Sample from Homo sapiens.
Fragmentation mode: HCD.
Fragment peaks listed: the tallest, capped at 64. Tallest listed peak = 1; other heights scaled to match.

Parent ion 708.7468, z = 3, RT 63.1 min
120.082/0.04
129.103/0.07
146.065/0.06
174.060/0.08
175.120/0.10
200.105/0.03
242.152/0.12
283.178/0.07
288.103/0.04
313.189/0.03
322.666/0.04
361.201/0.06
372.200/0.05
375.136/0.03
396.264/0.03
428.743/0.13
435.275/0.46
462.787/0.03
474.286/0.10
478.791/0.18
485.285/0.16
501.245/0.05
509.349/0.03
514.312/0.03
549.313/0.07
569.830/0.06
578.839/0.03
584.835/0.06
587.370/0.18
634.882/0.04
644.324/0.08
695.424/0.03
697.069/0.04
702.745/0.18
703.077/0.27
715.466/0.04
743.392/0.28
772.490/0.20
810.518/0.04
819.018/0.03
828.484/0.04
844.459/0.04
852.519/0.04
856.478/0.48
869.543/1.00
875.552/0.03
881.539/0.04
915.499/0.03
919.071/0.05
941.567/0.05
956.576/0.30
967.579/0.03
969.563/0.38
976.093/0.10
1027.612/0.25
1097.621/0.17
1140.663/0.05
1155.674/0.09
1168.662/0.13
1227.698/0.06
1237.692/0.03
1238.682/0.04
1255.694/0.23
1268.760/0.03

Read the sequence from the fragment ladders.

The precursor has m/z 708.7468 and charge 3+, which gives a neutral mass of 2123.219 Da.

y ions, from the C-terminus, starting at water plus a proton (19.018):
y1 175.120: +156.102 = R
y2 361.201: +186.081 = W
y3 474.286: +113.085 = L/I
y4 587.370: +113.084 = L/I
y5 715.466: +128.096 = K
y6 772.490: +57.024 = G
y7 869.543: +97.053 = P
y8 956.576: +87.033 = S
y9 1027.612: +71.036 = A
y10 1155.674: +128.062 = Q
y11 1268.760: +113.086 = L/I
From the last y ion to the whole peptide (MH+): 855.47 = a stretch of undetermined residues

b series, read from the N-terminus, beginning at a proton (1.007):
b1 174.060: +173.053 = M with the terminal +42.01
b2 288.103: +114.043 = N
b3 375.136: +87.033 = S
b5 644.324: +269.188 = a gap (could be L/I + R, in either order)
b6 743.392: +99.068 = V
b7 856.478: +113.086 = L/I
b8 969.563: +113.085 = L/I
b9 1097.621: +128.058 = Q
b10 1168.662: +71.041 = A
b11 1255.694: +87.032 = S

Sequence with mass gaps: (ac)-MNS[gap 269.188]VLLQASPGKLLWR. I and L are not distinguished.

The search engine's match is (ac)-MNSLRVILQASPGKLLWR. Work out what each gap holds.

The gap of 269.188 is LR, calculated 269.185.
The peptide's calculated mass is 2123.204 Da.

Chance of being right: 0.99
Peaks accounted for:
mz,ion
146.065,a1+
174.060,b1+
175.120,y1+
200.105,QA internal
242.152,LQ internal
283.178,PGK internal
288.103,b2+
313.189,LQA internal
322.666,b5++
361.201,y2+
372.200,b6++
375.136,b3+
396.264,PGKL internal
428.743,b7++
435.275,y7++
474.286,y3+
478.791,y8++
485.285,b8++
509.349,PGKLL internal
514.312,y9++
549.313,b9++
569.830,y10-NH3++
584.835,b10++
587.370,y4+
634.882,y11++
644.324,b5+
702.745,prec-H2O+++
703.077,prec-NH3+++
715.466,y5+
743.392,b6+
772.490,y6+
819.018,y14++
828.484,a7+
852.519,y7-NH3+
856.478,b7+
869.543,y7+
875.552,y15++
919.071,y16++
941.567,a8+
956.576,y8+
967.579,y17-NH3++
969.563,b8+
976.093,y17++
1027.612,y9+
1097.621,b9+
1140.663,a10+
1155.674,y10+
1168.662,b10+
1227.698,a11+
1237.692,b11-H2O+
1255.694,b11+
1268.760,y11+